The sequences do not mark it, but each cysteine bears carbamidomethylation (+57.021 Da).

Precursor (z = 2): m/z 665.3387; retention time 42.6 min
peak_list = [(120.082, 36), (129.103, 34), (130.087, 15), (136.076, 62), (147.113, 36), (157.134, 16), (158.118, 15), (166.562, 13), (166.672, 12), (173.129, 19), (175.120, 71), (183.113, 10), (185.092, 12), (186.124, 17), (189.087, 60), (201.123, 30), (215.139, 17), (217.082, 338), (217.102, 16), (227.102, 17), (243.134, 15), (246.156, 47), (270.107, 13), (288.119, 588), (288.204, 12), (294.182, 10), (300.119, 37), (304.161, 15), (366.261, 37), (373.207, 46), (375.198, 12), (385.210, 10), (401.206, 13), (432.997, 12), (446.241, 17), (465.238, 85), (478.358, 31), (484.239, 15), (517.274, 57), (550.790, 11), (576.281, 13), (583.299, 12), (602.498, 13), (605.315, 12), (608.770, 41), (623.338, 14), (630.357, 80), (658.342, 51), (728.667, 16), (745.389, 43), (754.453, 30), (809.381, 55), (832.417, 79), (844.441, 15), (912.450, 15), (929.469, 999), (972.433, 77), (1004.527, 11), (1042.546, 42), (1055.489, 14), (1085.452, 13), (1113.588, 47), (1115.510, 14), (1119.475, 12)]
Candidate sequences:
- SEALPSDIAAEAR, probability 99%
Modified residues: none | Chemical formula: C55H92N16O22 | Calculated monoisotopic mass: 1328.6572 Da | Error: +4.2 ppm | Backbone bonds with an ion: 11 of 12 | Protein: ATP-dependent RNA helicase DDX24 (DDX24, Q9GZR7) | Location: 306-318 | Species: Homo sapiens | Neutral mass: 1328.663 Da
Ion assignments:
y1 175.120
int. PS 185.092
a2 189.087
b2 217.082
y2 246.156
b3-18 270.107
b3 288.119
int. PSD 300.119
a4 373.207
y3 375.198
int. IAAE 385.210
b4 401.206
y4 446.241
y9^2+ 465.238
int. PSDIA 484.239
y5 517.274
y6 630.357
y7 745.389
y8 832.417
y9-17 912.450
y9 929.469
y10 1042.546
y11 1113.588

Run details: The sample was taken from Homo sapiens. Sample details: run type: fraction series; strain: HEK293; material: cells; dose: 25 µg peptide; fraction: 01. MS/MS fragmentation: HCD.